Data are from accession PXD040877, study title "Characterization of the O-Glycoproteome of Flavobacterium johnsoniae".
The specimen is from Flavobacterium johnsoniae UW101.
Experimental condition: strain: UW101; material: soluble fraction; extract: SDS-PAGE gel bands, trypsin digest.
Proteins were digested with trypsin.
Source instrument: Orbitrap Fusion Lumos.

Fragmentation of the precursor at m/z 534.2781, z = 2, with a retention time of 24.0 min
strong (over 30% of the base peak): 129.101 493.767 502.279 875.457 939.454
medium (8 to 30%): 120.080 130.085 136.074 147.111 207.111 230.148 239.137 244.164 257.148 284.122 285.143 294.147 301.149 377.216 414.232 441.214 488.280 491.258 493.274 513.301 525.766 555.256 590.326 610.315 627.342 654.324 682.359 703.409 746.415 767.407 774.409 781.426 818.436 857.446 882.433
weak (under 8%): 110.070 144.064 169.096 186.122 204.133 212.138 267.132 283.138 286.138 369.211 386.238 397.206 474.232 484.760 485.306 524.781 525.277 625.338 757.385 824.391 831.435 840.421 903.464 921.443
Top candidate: KGDLVNFM[+15.9949]K (99%)
PTMs: oxidation on M8 | Elemental formula: C47H78N12O14S | Theoretical neutral mass: 1066.5481 Da | Intensity explained: 76% | Cleavages seen: 8 of 8 | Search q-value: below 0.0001 | Source protein: ribonucleoside-diphosphate reductase (Fjoh_4066, A5FCJ5) | Taxon: Flavobacterium johnsoniae | Neutral mass: 1066.542 Da | Order taken from the database: none
Labelled peaks: 120.080 F immonium; 129.101 y1-18; 130.085 y1-17; 147.111 y1; 169.096 b2-17; 186.122 b2; 230.148 y2-64; 283.138 b3-18; 284.122 b3-17; 286.138 int(GDL); 294.147 y2; 301.149 b3; 377.216 y3-64; 386.238 a4; 397.206 b4-17; 414.232 b4; 441.214 y3; 485.306 a5; 491.258 y4-64; 502.279 precursor-64^2; 513.301 b5; 525.277 precursor-18^2; 525.766 precursor-17^2; 555.256 y4; 590.326 y5-64; 610.315 b6-17; 627.342 b6; 654.324 y5; 703.409 y6-64; 746.415 a7; 757.385 b7-17; 767.407 y6; 774.409 b7; 818.436 y7-64; 857.446 b8-64; 875.457 y8-64; 882.433 y7; 921.443 b8; 939.454 y8